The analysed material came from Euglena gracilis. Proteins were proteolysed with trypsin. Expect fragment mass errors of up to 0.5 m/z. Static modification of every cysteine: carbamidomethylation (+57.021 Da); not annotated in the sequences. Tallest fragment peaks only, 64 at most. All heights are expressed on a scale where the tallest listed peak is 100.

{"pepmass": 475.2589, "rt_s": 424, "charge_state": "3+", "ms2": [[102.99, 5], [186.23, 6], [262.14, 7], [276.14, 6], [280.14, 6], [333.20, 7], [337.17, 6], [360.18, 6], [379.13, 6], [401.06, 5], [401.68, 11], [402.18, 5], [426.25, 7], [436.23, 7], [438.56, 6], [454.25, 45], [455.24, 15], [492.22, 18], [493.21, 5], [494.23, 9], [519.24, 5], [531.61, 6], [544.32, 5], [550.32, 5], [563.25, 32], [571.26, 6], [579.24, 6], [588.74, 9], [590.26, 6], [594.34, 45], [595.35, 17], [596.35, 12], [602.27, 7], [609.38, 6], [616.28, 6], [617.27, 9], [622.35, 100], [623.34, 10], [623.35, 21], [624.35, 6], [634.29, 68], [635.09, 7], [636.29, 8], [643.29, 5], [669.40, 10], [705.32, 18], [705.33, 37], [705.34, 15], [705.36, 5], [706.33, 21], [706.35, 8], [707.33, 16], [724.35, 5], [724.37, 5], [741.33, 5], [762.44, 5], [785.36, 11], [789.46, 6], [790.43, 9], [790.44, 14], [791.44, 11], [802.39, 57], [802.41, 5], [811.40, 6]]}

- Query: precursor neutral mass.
  First m/z − 1.00728, then × 3: 1422.755 Da.

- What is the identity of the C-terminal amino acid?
  Residue: arginine (R).

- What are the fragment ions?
  276.14 -> b5++, 360.18 -> b7++, 401.68 -> y8++, 454.25 -> b4, 455.24 -> b4 iso1, 492.22 -> y4, 493.21 -> y4 iso1, 563.25 -> y5, 594.34 -> a6, 617.27 -> y6-NH3, 622.35 -> b6, 623.34 -> b6 iso1, 634.29 -> y6, 635.09 -> y6 iso1, 705.33 -> y7, 785.36 -> y8-NH3, 790.44 -> b8, 802.39 -> y8

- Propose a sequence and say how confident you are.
  VRPTPAPAAASTER
Posterior probability: 99%

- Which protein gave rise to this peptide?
  Chloroplast light-harvesting complex I protein (Lhca9, A8HPE0), residues 161 to 174.